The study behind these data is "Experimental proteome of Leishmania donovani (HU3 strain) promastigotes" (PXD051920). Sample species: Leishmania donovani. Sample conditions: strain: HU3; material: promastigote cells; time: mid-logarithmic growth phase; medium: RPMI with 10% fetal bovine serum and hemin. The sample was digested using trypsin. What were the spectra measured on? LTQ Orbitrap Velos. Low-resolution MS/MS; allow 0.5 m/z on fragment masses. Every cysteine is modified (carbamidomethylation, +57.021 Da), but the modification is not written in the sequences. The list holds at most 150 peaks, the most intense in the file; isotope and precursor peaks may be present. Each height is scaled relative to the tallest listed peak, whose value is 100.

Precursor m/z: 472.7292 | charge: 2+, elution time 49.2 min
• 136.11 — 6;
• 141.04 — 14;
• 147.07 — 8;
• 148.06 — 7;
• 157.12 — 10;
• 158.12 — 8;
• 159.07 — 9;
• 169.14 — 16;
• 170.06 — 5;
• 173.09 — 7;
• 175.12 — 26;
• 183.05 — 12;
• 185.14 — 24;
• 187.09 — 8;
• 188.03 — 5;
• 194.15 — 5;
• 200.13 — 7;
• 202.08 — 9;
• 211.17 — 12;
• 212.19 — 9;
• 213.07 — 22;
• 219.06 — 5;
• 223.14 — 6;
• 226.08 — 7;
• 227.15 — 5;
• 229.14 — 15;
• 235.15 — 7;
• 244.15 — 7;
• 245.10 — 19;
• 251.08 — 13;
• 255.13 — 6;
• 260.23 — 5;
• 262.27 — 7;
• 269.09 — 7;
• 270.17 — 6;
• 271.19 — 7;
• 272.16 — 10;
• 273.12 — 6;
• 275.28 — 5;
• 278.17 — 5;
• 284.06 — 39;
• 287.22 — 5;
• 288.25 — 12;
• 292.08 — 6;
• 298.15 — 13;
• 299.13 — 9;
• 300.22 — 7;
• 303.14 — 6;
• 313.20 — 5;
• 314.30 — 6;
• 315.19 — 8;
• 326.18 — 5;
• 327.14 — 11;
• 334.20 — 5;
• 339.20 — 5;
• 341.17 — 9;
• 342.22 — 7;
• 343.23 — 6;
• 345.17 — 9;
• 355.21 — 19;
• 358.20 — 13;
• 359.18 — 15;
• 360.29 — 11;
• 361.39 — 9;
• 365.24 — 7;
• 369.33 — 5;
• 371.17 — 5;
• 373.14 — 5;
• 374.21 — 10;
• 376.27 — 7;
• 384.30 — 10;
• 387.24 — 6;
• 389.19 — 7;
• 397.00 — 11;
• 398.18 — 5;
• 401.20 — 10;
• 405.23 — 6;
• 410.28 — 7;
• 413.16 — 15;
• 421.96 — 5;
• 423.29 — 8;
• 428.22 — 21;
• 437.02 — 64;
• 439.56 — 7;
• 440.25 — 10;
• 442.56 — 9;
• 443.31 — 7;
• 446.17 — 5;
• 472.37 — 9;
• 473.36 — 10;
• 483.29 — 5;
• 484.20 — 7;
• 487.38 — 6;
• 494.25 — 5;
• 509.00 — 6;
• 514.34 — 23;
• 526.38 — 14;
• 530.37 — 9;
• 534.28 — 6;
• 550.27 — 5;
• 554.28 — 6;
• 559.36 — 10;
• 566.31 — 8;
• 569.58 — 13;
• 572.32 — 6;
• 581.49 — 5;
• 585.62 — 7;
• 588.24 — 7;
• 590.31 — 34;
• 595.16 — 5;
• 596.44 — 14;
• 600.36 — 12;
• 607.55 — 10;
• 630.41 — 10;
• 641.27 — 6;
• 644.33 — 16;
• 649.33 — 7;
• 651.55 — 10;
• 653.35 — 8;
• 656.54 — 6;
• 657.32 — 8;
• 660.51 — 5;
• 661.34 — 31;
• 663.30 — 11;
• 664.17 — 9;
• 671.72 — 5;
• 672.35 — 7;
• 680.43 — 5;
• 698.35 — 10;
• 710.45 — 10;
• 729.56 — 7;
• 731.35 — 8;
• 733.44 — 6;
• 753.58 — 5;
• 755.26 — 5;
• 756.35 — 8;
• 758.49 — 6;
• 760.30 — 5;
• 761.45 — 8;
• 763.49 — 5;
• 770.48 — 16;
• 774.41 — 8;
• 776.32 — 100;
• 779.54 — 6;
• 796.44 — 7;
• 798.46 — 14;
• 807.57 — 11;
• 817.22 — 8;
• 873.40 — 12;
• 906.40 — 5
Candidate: APDAEGAWK
Conf.: near certain, 99%
Formula: C42H61N11O14; Calculated monoisotopic mass: 943.4399 Da; Error: +4.1 ppm; Matched intensity: 25%; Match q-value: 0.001; Observed mass: 943.444 Da; Stretches of unproven order: G6-W8
Peak labels: a2+ 141.04, y1+ 147.07, Imm-W 159.07, b2+ 169.14, b3+ 284.06, y2-H2O+ 315.19, b4+ 355.21, y3-NH3+ 387.24, y8++ 437.02, b5+ 484.20, y5-H2O+ 572.32, y5+ 590.31, y6-NH3+ 644.33, y6+ 661.34, y7+ 776.32, y8+ 873.40